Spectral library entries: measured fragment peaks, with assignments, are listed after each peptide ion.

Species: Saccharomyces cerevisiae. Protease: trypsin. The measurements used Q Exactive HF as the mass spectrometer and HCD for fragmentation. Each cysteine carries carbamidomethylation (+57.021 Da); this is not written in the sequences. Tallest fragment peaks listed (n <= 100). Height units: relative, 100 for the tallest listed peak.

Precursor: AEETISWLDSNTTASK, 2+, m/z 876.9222
```
102.06 (7) "immonium E"
110.07 (10)
129.10 (9) "y1-H2O"
136.08 (11)
147.11 (10) "y1"
155.08 (9)
159.09 (9) "immonium W"
171.11 (5)
173.09 (32) "a2"
173.13 (6)
175.12 (7)
185.09 (9) "int TT-H2O"
187.07 (11)
187.14 (12) "int TI-CO"
201.09 (72) "b2"
201.12 (10)
203.10 (23) "int TT"
211.94 (6)
211.96 (7)
213.09 (22) "int ET-H2O"
215.14 (13) "int TI"
225.10 (9)
231.10 (37) "int ET"
234.15 (16) "y2"
259.09 (7) "int EE"
268.17 (6)
274.12 (7) "int SW"
286.14 (16)
305.18 (14) "y3"
312.13 (7)
316.12 (6)
324.12 (6)
326.17 (8)
328.11 (7)
330.13 (26) "b3"
331.20 (15)
342.13 (14) "int EET-H2O"
346.12 (49)
360.14 (8) "int EET"
369.18 (7)
387.19 (5)
389.17 (10)
395.15 (5)
398.19 (6)
399.15 (18)
399.26 (6)
406.23 (15) "y4"
413.17 (51) "b4-H2O"
417.16 (63)
431.18 (30) "b4"
432.25 (6)
470.23 (6)
471.21 (6)
481.23 (5)
488.23 (14)
498.22 (18)
499.24 (8)
507.28 (12) "y5"
516.23 (22)
526.25 (18) "b5-H2O"
532.20 (6)
544.26 (5) "b5"
571.21 (5)
572.22 (5)
572.32 (10)
577.26 (13)
589.22 (26)
613.29 (6) "b6-H2O"
621.32 (8) "y6"
668.27 (6)
675.37 (14)
702.31 (11)
708.35 (30) "y7"
799.36 (5) "b7-H2O"
801.43 (10)
805.36 (5) "y8-H2O"
823.38 (45) "y8"
831.36 (5)
849.38 (14)
859.39 (5)
914.50 (6)
918.42 (6)
936.46 (55) "y9"
946.40 (9)
964.40 (7)
1033.42 (9)
1045.45 (5)
1051.44 (12)
1100.59 (5)
1120.45 (7)
1122.54 (40) "y10"
1138.47 (39)
1191.57 (10) "y11-H2O"
1192.54 (6) "y11-NH3"
1209.57 (100) "y11"
1219.52 (10)
1237.53 (38)
1322.66 (13) "y12"
1336.61 (9)
1423.69 (6)
```
Chance of being right: 99%

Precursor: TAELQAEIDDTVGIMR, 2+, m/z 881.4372
```
101.07 (35) "immonium Q"
102.06 (23) "immonium E"
104.05 (11) "immonium M"
110.07 (49)
120.08 (69)
129.07 (12)
129.10 (44)
130.09 (16)
136.08 (73)
145.10 (44) "a2"
147.11 (35)
155.08 (16) "b2-H2O"
159.09 (21)
169.10 (14)
169.13 (73)
171.08 (15)
171.11 (12)
173.09 (100) "b2"
173.13 (53)
175.12 (45) "y1"
183.11 (10)
183.15 (36)
185.09 (11)
187.11 (16)
189.09 (11)
197.13 (59)
199.11 (16)
200.10 (17)
201.09 (26)
201.12 (58)
202.08 (14)
211.14 (41)
212.10 (11)
215.14 (32)
216.10 (13)
225.12 (19)
226.12 (11)
227.10 (21)
228.13 (12)
229.12 (28)
240.10 (17)
240.13 (16) "int TVG-H2O"
242.15 (35)
243.13 (24)
244.09 (12)
244.17 (25)
245.13 (12)
249.12 (10)
258.11 (35)
258.14 (14) "int TVG"
260.20 (11)
263.14 (14)
266.15 (28)
268.16 (12)
269.13 (20)
280.16 (22)
282.18 (11)
284.12 (14) "b3-H2O"
284.16 (40)
286.14 (11)
298.18 (19)
300.16 (11)
306.16 (21) "y2"
324.23 (12)
353.18 (14)
354.22 (11)
365.18 (12)
371.19 (11)
373.17 (11) "int DTVG"
382.21 (20)
397.21 (11) "b4-H2O"
415.22 (19) "b4"
422.18 (11)
442.23 (11) "int AELQ"
476.27 (25) "y4"
478.27 (12)
495.30 (11)
509.77 (27)
515.29 (18)
518.77 (11)
566.31 (11)
575.33 (12) "y5"
622.30 (15)
665.33 (10) "y12-H2O(2+)"
676.38 (36) "y6"
693.33 (11)
791.41 (34) "y7"
821.39 (14)
906.44 (38) "y8"
993.44 (24)
1019.52 (41) "y9"
1148.56 (39) "y10"
1149.59 (29)
1154.57 (16)
1193.56 (18)
1219.60 (62) "y11"
1267.66 (14)
1330.64 (18) "y12-NH3"
1347.66 (18) "y12"
1389.68 (16)
```
Chance of being right: 99%

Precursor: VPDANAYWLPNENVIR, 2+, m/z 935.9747
```
101.07 (13)
110.07 (32)
115.09 (7)
120.08 (38)
129.10 (31)
130.05 (15)
130.09 (10)
136.08 (34) "immonium Y"
147.08 (36)
147.11 (20)
155.08 (7)
159.09 (21) "immonium W"
169.10 (7)
169.13 (25) "a2"
171.11 (8)
173.09 (7)
173.13 (24)
175.12 (23) "y1"
183.15 (16)
185.09 (13)
187.11 (9)
187.14 (7)
197.13 (22) "b2"
201.12 (26)
202.08 (7)
211.14 (16)
212.10 (7)
213.09 (26)
215.14 (8)
216.10 (10)
221.10 (8)
226.12 (7)
226.15 (10)
227.18 (9)
228.13 (11)
229.12 (13)
233.13 (26)
235.11 (7)
239.11 (27)
242.15 (14)
243.13 (8)
244.09 (10)
244.17 (21)
246.15 (9)
247.11 (7)
250.12 (7)
261.12 (41)
265.12 (7)
266.15 (14)
270.15 (7)
274.10 (9)
278.11 (8)
280.17 (7)
282.18 (10)
284.12 (27) "int PDA"
284.16 (19) "a3"
298.18 (7)
312.16 (18) "b3"
315.14 (11)
338.18 (12)
355.20 (10)
383.19 (15) "b4"
397.25 (7)
398.17 (20) "int PDAN"
398.25 (9)
431.16 (7)
447.20 (16)
448.20 (19)
449.18 (12)
452.17 (10)
467.23 (13)
469.20 (21)
497.23 (12) "b5"
501.32 (8) "y4"
540.28 (9) "a6"
544.27 (9)
545.26 (8)
551.24 (9) "b6-NH3"
568.27 (14) "b6"
575.26 (8)
576.27 (17)
604.27 (7)
615.24 (9)
632.27 (13) "int PDANAY"
658.41 (11)
703.34 (7)
708.30 (14)
709.30 (34)
801.33 (8)
824.42 (7)
841.45 (100) "y7"
889.42 (7) "a8"
917.42 (13) "b8"
954.54 (44) "y8"
1017.42 (8)
1130.51 (13)
1140.62 (55) "y9"
1303.68 (34) "y10"
1374.73 (14) "y11"
1488.74 (8)
```
Chance of being right: 99%